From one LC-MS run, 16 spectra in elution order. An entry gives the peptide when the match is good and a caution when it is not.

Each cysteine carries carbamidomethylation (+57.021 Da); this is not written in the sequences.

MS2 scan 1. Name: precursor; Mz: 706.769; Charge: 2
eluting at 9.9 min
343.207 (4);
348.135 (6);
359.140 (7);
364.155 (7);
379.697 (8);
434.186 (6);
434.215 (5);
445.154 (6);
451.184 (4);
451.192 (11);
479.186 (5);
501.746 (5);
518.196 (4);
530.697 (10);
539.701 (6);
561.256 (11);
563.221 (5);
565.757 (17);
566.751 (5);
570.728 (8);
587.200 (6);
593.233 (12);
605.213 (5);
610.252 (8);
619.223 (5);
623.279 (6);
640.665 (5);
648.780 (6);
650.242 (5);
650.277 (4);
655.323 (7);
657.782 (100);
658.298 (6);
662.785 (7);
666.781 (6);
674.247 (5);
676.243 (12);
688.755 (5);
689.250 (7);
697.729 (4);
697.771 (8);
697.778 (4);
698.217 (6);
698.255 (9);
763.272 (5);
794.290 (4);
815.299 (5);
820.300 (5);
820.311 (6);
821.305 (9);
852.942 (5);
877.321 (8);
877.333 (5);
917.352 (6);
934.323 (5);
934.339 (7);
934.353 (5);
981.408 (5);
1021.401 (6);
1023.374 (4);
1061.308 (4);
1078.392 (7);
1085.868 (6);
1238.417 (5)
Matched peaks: y5 at 619.223, y6 +G at 676.243, y7 +S at 763.272, y8 +G at 820.300, y9 +G at 877.321, y10 +G at 934.339, y12 +GS at 1078.392, y12²⁺ at 539.701, b6 at 479.186, b8 +GG at 593.233, b9 +G at 650.242, b15 at 1238.417, y12-H2O²⁺ at 530.697, b7-H2O at 518.196, a6 at 451.192, parent-H3PO4²⁺ at 657.782, parent-H2O²⁺ at 697.771, parent-NH3²⁺ at 698.255
Peptide candidates:
1. GGGYGSGGGSGGY[+79.9663]GSR (confidence 95%)

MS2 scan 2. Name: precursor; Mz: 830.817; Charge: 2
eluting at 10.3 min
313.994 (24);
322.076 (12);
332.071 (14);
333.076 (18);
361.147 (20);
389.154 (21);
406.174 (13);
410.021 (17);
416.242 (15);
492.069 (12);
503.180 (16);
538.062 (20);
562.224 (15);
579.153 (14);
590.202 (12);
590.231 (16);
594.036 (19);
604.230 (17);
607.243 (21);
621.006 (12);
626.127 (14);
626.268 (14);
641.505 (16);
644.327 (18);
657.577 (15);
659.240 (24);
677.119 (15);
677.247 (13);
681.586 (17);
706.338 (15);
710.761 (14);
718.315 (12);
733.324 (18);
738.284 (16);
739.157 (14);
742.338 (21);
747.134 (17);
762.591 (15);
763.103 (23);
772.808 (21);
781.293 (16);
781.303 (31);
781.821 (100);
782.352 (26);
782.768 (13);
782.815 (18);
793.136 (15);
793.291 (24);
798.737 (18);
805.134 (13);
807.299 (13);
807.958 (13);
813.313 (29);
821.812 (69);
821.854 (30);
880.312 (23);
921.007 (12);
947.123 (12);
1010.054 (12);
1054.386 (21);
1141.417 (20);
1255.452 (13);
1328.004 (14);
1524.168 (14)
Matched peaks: y7 at 793.291, y8 +S at 880.312, y10 +SS at 1054.386, y11 +S at 1141.417, y13 +GG at 1255.452, y15²⁺ +GY at 738.284, b4 at 406.174, b7 +GGS at 607.243, b9 +SS at 781.303, b6-NH3 at 503.180, b7-NH3 at 590.231, b8-NH3 at 677.247, parent-H3PO4²⁺ at 781.821, parent-H2O²⁺ at 821.812
Peptide candidates:
1. QGGYGGSSSSSSY[+79.9663]GSGR (confidence 40%)
2. QGGYGGSSSSSSYGS[+79.9663]GR (confidence 5%)

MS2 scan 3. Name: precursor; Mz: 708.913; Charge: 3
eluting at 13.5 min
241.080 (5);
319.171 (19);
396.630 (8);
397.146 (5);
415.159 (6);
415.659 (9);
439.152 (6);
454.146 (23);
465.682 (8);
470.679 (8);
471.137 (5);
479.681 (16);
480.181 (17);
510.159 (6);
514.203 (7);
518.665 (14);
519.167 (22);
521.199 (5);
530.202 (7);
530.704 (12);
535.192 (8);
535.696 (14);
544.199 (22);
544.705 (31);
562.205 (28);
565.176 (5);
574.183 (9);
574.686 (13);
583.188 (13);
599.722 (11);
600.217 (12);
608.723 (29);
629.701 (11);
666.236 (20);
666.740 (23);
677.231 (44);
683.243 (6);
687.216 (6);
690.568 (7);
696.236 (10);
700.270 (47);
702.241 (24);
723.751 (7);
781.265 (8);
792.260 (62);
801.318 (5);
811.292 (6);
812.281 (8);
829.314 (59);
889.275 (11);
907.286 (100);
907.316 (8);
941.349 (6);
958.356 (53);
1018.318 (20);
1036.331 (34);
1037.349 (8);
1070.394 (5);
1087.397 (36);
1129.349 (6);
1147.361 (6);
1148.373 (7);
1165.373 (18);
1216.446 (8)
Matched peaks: y3 +GSR at 319.171, y4 +Y[+79.9663] at 562.205, y5 +D at 677.231, y6 +D at 792.260, y6²⁺ at 396.630, y7 +D at 907.286, y7²⁺ at 454.146, y8 +E at 1036.331, y8²⁺ at 518.665, y9 +E at 1165.373, y9²⁺ at 583.188, b4 at 514.203, b6 +GE at 700.270, b7 +E at 829.314, b7²⁺ at 415.159, b8 +E at 958.356, b8²⁺ at 479.681, b9 +E at 1087.397, b9²⁺ at 544.199, b10 +E at 1216.446, b10²⁺ at 608.723, b11²⁺ +D at 666.236, b12²⁺ +D at 723.751, b13²⁺ +D at 781.265, y7-H2O at 889.275, y8-H2O at 1018.318, y8-NH3²⁺ at 510.159, y9-H2O at 1147.361, y9-H2O²⁺ at 574.183, b6-NH3 at 683.243, b7-H2O at 811.292, b7-NH3 at 812.281, b8-H2O²⁺ at 470.679, b9-H2O²⁺ at 535.192, b9-NH3²⁺ at 535.696, b10-H2O²⁺ at 599.722, b10-NH3²⁺ at 600.217, a7 at 801.318, parent-H2O³⁺ at 702.241, b7²⁺ iso1 at 415.659, b8²⁺ iso1 at 480.181, y8²⁺ iso1 at 519.167, b9²⁺ iso1 at 544.705, y9-H2O²⁺ iso1 at 574.686, b11²⁺ iso1 at 666.740, y9-H2O iso1 at 1148.373
Peptide candidates:
1. FNHDGEEEEEDDDY[+79.9663]GSR picked at isotope +2 (confidence 98%)

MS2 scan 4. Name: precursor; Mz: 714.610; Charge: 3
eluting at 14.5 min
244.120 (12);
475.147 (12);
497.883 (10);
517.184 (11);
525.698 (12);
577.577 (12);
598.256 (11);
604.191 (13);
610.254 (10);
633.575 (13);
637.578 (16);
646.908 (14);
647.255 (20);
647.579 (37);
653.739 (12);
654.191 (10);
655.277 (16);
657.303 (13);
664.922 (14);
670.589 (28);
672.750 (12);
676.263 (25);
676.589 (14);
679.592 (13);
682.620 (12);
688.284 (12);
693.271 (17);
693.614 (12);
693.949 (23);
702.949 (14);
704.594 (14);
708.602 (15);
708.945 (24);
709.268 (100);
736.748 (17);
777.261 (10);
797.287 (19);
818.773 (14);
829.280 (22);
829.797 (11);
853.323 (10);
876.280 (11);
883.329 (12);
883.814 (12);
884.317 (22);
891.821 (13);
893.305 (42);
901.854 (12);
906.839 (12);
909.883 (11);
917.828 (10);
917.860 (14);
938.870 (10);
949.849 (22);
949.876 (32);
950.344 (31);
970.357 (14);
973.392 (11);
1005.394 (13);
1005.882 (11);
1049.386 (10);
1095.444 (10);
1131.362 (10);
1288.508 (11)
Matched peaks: y5 at 598.256, y8 +AY[+79.9663]H at 1049.386, y14²⁺ at 893.305, y15²⁺ +L at 949.849, y16³⁺ +K at 676.263, b16²⁺ at 1005.394, parent-H2O³⁺ at 708.602, parent-NH3³⁺ at 708.945, y15²⁺ iso1 at 950.344
Peptide candidates:
1. DKLESEM[+15.9949]EDAY[+79.9663]HEHQAN (confidence 70%)

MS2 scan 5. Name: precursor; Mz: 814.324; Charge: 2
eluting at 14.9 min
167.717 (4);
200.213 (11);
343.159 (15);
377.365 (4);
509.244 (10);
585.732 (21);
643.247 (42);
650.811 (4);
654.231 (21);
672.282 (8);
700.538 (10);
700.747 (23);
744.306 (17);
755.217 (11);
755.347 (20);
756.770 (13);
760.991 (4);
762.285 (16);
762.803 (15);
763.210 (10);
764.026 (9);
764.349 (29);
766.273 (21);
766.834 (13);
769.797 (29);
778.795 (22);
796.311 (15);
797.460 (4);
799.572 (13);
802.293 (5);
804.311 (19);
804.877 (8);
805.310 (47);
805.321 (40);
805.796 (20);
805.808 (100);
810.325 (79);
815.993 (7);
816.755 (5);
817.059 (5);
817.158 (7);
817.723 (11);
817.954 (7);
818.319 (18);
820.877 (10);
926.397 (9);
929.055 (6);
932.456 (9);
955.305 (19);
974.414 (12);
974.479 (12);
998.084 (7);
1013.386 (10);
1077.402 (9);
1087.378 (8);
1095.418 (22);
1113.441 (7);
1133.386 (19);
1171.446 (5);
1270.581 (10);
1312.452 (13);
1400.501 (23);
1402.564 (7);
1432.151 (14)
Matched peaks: y5 at 654.231, y6 +R at 810.325, y9 +TSD at 1113.441, y10²⁺ +G at 585.732, y11²⁺ +D at 643.247, y12 +D at 1400.501, y12²⁺ at 700.747, b3 +NID at 343.159, b8 at 818.319, b9 +R at 974.414, b13²⁺ at 769.797, y9-H2O at 1095.418, parent-H2O²⁺ at 805.321, parent-NH3²⁺ at 805.808
Peptide candidates:
1. NIDDGTSDRPY[+79.9663]SHA (confidence 99%)

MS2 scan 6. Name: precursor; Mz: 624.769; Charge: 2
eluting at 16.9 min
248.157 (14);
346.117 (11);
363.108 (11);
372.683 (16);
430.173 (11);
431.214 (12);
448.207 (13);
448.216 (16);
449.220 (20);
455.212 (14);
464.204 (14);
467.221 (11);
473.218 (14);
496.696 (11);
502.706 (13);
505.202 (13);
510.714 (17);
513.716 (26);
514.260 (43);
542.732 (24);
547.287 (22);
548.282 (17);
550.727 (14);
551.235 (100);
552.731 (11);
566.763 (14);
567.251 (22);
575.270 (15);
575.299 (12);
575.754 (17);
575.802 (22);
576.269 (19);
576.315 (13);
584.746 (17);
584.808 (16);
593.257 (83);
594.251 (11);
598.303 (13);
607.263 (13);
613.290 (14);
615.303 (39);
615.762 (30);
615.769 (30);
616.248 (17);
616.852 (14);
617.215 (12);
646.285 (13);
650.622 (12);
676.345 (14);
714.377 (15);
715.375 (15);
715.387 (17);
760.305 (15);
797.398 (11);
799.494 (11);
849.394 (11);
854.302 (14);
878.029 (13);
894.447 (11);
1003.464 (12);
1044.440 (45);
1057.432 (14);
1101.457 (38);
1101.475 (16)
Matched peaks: y2 +TK at 248.157, y4 +HE at 514.260, y5 +T at 615.303, y6 +V at 714.377, y8 +SY[+79.9663] at 1044.440, y9 +G at 1101.457, y9²⁺ at 551.235, y8-H2O²⁺ at 513.716, y9-NH3²⁺ at 542.732, parent-H2O²⁺ at 615.762, parent-NH3²⁺ at 616.248, int. VTHE at 467.221
Peptide candidates:
1. FGSY[+79.9663]VTHETK (confidence 90%)
2. FGS[+79.9663]YVTHETK (confidence 10%)

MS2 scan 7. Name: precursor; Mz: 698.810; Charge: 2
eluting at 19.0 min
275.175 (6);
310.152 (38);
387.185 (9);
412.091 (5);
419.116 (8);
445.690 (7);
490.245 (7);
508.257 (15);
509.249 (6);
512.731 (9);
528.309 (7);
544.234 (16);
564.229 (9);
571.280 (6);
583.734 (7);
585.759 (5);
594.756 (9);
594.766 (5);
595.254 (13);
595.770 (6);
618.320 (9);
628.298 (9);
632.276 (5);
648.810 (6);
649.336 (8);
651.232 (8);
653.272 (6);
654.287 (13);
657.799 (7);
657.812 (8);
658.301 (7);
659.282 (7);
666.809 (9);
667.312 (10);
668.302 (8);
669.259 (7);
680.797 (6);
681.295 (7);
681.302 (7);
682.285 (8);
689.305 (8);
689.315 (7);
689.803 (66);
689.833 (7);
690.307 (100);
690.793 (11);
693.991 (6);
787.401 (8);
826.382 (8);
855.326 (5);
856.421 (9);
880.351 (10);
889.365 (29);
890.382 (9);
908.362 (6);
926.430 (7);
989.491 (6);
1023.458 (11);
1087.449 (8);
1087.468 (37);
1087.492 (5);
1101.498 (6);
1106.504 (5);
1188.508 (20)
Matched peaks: no assignments
Peptide candidates: no reliable match

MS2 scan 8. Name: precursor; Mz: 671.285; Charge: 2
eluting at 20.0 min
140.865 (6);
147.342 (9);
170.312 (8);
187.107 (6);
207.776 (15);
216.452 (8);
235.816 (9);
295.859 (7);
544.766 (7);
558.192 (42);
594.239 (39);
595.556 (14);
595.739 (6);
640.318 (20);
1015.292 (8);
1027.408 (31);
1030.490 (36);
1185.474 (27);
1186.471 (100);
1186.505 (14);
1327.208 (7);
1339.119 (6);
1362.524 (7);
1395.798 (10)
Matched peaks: y5 at 640.318, y8 +Y[+79.9663]SG at 1027.408, y10 +SA at 1185.474, b5 at 558.192, b11 at 1186.505
Peptide candidates:
1. GVSAY[+79.9663]SGHYIAH (confidence 75%)

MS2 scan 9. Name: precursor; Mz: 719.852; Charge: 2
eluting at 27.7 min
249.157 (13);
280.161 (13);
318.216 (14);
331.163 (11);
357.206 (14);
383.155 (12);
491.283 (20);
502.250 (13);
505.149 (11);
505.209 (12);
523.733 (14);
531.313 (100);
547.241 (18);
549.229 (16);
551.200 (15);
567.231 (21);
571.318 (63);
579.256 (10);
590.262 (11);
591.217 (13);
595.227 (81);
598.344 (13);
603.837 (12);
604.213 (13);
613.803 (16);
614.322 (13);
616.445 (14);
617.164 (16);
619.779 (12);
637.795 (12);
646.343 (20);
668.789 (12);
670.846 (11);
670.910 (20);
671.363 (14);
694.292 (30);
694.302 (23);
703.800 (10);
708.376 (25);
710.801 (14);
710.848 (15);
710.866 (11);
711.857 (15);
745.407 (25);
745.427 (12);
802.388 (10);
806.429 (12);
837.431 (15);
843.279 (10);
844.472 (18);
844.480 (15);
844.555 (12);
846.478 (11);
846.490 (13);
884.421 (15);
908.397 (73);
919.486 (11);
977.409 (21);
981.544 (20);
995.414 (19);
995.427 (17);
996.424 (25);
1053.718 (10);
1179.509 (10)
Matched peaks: y5 at 531.313, y6 +D at 646.343, y7 +V at 745.407, y8 +V at 844.480, y9 +H at 981.544, y11²⁺ +TL at 598.344, b4 at 595.227, b5 +V at 694.292, b7 +VD at 908.397, b8 +S at 995.427, b8-H2O at 977.409, b11-H2O²⁺ at 637.795, a4 at 567.231, parent-H2O²⁺ at 710.848
Peptide candidates:
1. Y[+79.9663]TLHVVDSPTVK (confidence 99%)

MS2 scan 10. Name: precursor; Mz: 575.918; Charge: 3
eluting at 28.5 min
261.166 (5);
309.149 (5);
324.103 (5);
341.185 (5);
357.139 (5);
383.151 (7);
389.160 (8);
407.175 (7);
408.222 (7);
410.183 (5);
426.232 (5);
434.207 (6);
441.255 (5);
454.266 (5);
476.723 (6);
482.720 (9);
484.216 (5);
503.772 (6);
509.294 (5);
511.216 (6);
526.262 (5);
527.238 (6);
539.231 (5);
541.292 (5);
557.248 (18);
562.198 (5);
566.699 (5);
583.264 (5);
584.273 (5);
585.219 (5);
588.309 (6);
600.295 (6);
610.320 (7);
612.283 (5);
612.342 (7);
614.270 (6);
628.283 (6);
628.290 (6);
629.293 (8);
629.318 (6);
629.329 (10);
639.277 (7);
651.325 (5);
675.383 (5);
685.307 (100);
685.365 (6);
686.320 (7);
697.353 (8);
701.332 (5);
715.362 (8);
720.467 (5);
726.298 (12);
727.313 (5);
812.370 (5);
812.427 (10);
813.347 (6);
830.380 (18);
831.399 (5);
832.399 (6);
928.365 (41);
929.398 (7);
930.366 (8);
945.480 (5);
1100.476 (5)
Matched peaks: y5 at 639.277, y6 +S at 726.298, y7 +S at 813.347, y7²⁺ at 407.175, y8 +D at 928.365, b5 at 410.183, b6 +F at 557.248, b7 +A at 628.283, b8 +G at 685.307, y4-H2O at 454.266, y5-H3PO4 at 541.292, y7-H3PO4 at 715.362, y8-H3PO4 at 830.380, b6-H2O at 539.231
Peptide candidates:
1. HGGTGFAGIDSSS[+79.9663]PEVK (confidence 95%)

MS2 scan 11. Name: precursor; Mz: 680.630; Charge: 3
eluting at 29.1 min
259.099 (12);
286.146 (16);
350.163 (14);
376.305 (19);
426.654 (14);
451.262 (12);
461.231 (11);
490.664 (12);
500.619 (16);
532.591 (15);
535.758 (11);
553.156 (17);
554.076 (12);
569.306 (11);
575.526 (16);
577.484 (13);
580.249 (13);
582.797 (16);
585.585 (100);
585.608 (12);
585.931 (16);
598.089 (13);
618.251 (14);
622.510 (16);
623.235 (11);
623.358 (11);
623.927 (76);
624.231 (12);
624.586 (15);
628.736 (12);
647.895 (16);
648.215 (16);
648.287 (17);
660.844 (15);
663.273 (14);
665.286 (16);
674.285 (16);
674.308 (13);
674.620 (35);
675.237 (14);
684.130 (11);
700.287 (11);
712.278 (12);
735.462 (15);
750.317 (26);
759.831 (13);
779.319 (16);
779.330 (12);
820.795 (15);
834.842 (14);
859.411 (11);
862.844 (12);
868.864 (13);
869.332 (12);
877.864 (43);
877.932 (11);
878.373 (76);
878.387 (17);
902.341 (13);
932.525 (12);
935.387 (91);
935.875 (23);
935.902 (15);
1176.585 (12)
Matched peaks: y12²⁺ at 750.317, y15²⁺ +PTG at 877.864, y15³⁺ at 585.585, y16²⁺ +D at 935.387, y16³⁺ at 623.927, y15-H2O²⁺ at 868.864, parent-H2O³⁺ at 674.620, y15²⁺ iso1 at 878.373
Peptide candidates:
1. GIDPTGTY[+79.9663]HGDSDLQLDR (confidence 20%)
2. GIDPTGTYHGDS[+79.9663]DLQLDR (confidence 10%)

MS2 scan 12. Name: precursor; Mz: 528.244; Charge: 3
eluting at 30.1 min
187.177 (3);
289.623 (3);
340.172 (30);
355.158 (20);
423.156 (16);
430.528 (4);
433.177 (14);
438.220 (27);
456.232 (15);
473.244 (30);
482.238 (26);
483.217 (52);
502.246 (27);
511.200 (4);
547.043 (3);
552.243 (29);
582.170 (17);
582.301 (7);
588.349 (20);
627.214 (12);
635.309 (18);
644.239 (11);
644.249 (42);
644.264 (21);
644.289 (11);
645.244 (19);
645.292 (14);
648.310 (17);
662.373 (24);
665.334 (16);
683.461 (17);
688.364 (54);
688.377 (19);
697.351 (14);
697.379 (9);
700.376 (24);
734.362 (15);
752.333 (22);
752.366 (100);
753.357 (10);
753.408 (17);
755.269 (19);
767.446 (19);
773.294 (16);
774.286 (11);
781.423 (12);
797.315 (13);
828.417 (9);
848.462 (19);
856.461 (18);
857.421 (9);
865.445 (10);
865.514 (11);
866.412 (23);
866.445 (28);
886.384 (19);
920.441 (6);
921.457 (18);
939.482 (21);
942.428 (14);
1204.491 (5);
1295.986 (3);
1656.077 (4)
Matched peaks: y4 at 644.249, y5 +E at 773.294, y6 +L at 886.384, b3 +PQE at 355.158, b4 +Q at 483.217, b6 +LT at 697.351, b8 +LE at 939.482, y4-NH3 at 627.214, y5-H2O at 755.269, b8-H2O at 921.457
Peptide candidates:
1. PQEQLTLEPY[+79.9663]ER (confidence 80%)

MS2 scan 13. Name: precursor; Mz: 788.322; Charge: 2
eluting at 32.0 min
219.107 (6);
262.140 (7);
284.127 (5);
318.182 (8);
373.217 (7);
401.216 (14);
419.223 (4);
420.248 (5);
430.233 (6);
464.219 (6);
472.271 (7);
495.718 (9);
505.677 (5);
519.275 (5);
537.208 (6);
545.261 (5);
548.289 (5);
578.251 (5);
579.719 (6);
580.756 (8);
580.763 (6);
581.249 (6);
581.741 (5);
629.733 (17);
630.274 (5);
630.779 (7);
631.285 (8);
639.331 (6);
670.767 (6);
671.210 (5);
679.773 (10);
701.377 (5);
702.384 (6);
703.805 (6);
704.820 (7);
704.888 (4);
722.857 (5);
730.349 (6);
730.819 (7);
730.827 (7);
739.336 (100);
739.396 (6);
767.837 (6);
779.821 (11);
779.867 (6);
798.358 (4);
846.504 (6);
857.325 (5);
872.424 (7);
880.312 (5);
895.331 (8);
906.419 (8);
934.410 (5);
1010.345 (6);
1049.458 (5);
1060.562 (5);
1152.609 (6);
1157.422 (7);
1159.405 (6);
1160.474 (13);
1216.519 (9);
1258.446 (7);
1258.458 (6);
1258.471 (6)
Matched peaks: y2 +DK at 262.140, y7 at 895.331, y8 +D at 1010.345, y8²⁺ at 505.677, y9 +F at 1157.422, y10 +T at 1258.458, y10²⁺ at 629.733, b3 +AFV at 318.182, b4 +T at 419.223, y4-H3PO4 at 430.233, y5-H3PO4 at 545.261, y10-H3PO4 at 1160.474, y10-H3PO4²⁺ at 580.756, y11-H3PO4²⁺ at 630.274, y11-NH3²⁺ at 670.767, y12-H3PO4²⁺ at 703.805, b4-H2O at 401.216, b5-H2O at 548.289, b11-H3PO4 at 1216.519, parent-H3PO4²⁺ at 739.336, parent-NH3²⁺ at 779.821, y11-H3PO4²⁺ iso1 at 630.779, y11-H3PO4²⁺ iso2 at 631.285
Peptide candidates:
1. AFVTFDDHDS[+79.9663]VDK (confidence 99%)

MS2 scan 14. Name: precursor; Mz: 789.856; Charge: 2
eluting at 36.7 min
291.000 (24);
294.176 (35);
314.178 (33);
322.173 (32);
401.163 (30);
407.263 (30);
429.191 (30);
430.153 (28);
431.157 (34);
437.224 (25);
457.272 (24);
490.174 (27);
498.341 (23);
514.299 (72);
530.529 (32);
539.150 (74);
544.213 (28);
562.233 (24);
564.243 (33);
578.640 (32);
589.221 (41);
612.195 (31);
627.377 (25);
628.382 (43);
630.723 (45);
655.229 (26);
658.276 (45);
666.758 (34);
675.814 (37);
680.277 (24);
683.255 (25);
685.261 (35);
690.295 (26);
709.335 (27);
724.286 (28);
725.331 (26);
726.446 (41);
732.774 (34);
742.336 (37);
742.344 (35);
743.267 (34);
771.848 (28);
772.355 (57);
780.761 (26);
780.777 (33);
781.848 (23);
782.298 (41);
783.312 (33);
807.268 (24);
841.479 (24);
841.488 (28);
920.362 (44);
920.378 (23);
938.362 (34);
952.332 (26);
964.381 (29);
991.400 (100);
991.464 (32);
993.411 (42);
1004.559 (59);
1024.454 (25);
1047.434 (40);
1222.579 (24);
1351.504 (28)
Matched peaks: y4 at 457.272, y5 +G at 514.299, y6 +L at 627.377, y7 +V at 726.446, y8 +D at 841.479, y9 +Y at 1004.559, y12²⁺ +TT[+79.9663]Y at 725.331, b7 at 952.332, b9-H3PO4 at 1024.454
Peptide candidates:
1. ETT[+79.9663]YYDVLGVKPN (confidence 50%)
2. ET[+79.9663]TYYDVLGVKPN (confidence 10%)

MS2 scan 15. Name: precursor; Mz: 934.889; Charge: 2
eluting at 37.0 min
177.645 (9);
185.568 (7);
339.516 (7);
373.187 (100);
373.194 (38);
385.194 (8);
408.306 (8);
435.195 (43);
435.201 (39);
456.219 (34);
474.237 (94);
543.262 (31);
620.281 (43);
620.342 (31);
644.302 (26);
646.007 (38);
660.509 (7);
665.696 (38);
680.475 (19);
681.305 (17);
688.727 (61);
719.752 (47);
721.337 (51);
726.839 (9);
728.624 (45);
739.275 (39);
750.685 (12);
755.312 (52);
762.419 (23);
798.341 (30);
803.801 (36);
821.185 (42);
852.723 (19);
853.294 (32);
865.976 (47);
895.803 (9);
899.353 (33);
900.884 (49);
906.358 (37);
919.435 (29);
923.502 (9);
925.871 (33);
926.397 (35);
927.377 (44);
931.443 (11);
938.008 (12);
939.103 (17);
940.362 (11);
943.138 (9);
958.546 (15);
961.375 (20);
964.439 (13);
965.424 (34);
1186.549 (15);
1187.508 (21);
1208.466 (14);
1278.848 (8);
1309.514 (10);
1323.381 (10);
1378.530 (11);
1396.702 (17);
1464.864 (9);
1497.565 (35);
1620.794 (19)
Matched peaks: y3 +MER at 435.201, y5 +AN at 620.281, y6 +T at 721.337, y8 +GW at 964.439, y13²⁺ at 798.341, b3 +CIV at 373.187, b4 +T at 474.237, y11-NH3 at 1378.530, b4-H2O at 456.219, b5-H3PO4 at 543.262, b6-H3PO4 at 644.302, parent-H2O²⁺ at 925.871
Peptide candidates:
1. CIVTS[+79.9663]TYGWTANMER (confidence 50%)
2. CIVTSTY[+79.9663]GWTANMER (confidence 30%)
3. CIVTST[+79.9663]YGWTANMER (confidence 15%)

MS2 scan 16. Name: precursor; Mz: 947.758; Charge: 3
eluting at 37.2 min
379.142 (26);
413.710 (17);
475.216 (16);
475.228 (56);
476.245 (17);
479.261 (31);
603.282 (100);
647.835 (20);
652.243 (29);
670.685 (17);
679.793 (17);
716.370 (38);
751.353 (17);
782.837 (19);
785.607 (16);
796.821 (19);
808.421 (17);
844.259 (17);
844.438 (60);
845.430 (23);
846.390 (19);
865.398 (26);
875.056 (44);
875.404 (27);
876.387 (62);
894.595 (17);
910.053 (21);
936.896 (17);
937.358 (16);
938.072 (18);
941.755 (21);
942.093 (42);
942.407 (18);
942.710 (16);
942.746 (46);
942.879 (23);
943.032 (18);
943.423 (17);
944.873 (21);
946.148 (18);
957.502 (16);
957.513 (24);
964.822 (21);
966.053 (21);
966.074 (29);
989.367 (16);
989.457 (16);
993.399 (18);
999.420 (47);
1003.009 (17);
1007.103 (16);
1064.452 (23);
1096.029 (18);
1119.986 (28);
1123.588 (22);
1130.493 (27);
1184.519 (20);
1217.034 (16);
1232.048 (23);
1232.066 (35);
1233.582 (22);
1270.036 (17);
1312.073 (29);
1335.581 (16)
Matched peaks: y4 at 475.228, y5 +Q at 603.282, y6 +L at 716.370, y7 +Q at 844.438, y8 +I at 957.513, y8²⁺ at 479.261, y16²⁺ at 989.457, y21²⁺ at 1232.066, y22²⁺ +C at 1312.073, y22³⁺ at 875.056, b3 +FAC at 379.142, b6 +N[+0.9840]GT at 652.243, b10 at 1130.493, b16²⁺ at 942.879, b17²⁺ +I at 999.420, b19²⁺ +QL at 1119.986, b22²⁺ +QGD at 1270.036, y7-H2O²⁺ at 413.710, b8-H2O at 846.390, parent-H2O³⁺ at 941.755, parent-NH3³⁺ at 942.093
Peptide candidates:
1. FACN[+0.9840]GTVIEHPEY[+79.9663]GEVIQLQGDQR (confidence 85%)

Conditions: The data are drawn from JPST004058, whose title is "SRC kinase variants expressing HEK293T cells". Source species: Homo sapiens. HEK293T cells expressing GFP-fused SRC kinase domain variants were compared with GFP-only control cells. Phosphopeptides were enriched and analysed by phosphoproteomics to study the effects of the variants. Sample conditions: strain: HEK293T; material: cell lysate; extract: TiO2 phosphopeptide enrichment. Protease: trypsin.